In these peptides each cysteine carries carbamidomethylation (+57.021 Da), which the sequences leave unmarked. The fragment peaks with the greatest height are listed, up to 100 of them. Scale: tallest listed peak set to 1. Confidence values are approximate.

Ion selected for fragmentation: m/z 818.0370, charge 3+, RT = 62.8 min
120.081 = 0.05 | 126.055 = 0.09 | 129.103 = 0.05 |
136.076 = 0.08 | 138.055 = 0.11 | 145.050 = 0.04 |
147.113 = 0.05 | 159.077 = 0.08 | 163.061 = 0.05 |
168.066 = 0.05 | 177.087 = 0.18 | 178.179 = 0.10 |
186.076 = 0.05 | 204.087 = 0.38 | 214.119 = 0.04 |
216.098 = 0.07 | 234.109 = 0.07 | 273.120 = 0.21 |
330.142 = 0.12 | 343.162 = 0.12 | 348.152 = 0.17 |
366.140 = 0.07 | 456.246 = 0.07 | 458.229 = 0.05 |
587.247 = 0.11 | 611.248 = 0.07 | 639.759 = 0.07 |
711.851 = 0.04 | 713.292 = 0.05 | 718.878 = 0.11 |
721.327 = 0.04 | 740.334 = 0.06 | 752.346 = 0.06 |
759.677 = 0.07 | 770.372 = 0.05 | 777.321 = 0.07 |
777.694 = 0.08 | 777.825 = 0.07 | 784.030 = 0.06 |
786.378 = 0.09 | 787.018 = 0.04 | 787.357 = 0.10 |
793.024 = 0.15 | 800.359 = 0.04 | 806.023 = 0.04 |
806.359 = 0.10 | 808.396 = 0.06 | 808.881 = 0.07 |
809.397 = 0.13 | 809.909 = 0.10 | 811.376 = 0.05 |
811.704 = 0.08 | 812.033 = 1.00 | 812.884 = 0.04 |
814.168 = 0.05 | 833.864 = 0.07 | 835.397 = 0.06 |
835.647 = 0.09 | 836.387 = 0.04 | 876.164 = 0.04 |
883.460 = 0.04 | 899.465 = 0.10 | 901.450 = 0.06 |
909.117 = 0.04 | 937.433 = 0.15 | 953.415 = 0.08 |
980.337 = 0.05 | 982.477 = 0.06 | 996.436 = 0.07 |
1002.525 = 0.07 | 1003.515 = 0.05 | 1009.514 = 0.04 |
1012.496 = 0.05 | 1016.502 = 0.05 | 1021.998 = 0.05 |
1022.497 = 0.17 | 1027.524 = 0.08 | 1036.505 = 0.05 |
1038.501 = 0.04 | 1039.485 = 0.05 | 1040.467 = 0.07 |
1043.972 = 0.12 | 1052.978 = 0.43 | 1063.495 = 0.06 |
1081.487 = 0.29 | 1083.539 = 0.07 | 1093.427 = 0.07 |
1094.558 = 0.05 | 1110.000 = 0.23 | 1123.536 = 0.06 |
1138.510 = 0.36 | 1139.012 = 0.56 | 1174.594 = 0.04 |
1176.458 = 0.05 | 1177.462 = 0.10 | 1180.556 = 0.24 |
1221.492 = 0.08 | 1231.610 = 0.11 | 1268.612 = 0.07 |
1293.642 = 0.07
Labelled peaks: {"precursor-H2O^3": 812.033, "b21^2 iso1": 1139.012, "b18^2": 1052.978, "b21^2": 1138.510, "b19^2": 1081.487, "b20^2": 1110.000, "y4-H2O": 273.120, "y2": 177.087, "y5": 348.152, "y5-H2O": 330.142, "b18-H2O^2": 1043.972, "y13": 1231.610, "y10": 899.465, "y9": 786.378, "y11": 1027.524, "b10": 1221.492, "y2-H2O": 159.077, "b14^2": 833.864, "b13^2 iso1": 777.825, "y3-H2O": 216.098, "b13^2": 777.321, "y3": 234.109, "b10^2": 611.248, "b17^2": 996.436, "b9": 1093.427, "b11^2": 639.759, "imm. F": 120.081, "b12^2": 713.292, "b4": 458.229, "y12": 1174.594, "y11-H2O": 1009.514}
Leading candidate: KEAESCDCLQGFQLTHSLGGGTG
Reliability: 99%
Modifications: only the fixed ones | Formula: C100H158N30O38S2 | Share of listed intensity explained: 49% | Backbone bonds with an ion: 12 of 22 | Measured neutral mass: 2451.089 Da | Specificity: one end was not made by the enzyme

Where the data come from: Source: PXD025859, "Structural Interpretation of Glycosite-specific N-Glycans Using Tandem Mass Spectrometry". Sample conditions: organism: Mus musculus; material: brain; treatment: sialidase. Cleavage enzyme: trypsin. How were the spectra acquired? On Orbitrap Fusion Lumos, using HCD.